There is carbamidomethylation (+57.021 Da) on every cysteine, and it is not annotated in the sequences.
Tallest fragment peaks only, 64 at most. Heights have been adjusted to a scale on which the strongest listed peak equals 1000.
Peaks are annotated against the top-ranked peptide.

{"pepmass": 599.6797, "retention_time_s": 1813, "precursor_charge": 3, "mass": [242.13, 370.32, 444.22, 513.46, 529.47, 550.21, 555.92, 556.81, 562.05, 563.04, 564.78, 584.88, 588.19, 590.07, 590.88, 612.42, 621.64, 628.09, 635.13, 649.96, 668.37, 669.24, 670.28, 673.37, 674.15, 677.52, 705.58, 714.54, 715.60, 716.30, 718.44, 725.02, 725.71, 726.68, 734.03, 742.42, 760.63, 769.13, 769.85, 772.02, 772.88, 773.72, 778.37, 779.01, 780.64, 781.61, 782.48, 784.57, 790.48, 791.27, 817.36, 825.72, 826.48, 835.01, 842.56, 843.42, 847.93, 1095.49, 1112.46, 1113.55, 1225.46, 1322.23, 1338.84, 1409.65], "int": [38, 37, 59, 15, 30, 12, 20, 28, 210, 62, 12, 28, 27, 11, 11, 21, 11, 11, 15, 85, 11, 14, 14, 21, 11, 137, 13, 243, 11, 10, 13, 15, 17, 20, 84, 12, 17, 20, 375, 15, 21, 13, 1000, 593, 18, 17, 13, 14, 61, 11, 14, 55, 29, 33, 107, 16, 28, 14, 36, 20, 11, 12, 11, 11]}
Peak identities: 444.22 = y4 | 673.37 = y6 +ND | 529.47 = y9^2+ +REV | 649.96 = y11^2+ +IQ | 714.54 = y12^2+ +E | 778.37 = y13^2+ +Q | 842.56 = y14^2+ +K | 562.05 = y14^3+ | 242.13 = b2 +IK | 370.32 = b3 +Q | 612.42 = b5 +EI | 677.52 = b11^2+ | 734.03 = b12^2+ +I | 790.48 = b13^2+ +L | 769.85 = y13-H2O^2+ or y13-NH3^2+
Interpretation: IKQEIQREVNDILAK
Conf.: confident
Mods: none
Formula: C78H137N23O25
Theoretical neutral mass: 1796.0156 Da
Error: +0.9 ppm
Explained intensity: 63%
Species: Trichococcus patagoniensis

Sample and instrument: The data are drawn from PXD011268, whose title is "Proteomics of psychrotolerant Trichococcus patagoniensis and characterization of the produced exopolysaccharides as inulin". The sample was taken from Trichococcus patagoniensis. Conditions of this sample: strain: DSM 18806T; material: cells; treatment: growth at 0 °C; extract: French press lysate, in-gel tryptic digest; fraction: gel slice d. Enzyme: trypsin. Instrument: LTQ Orbitrap (fragmentation by CID). Fragment masses are of low resolution, good to about 0.5 m/z.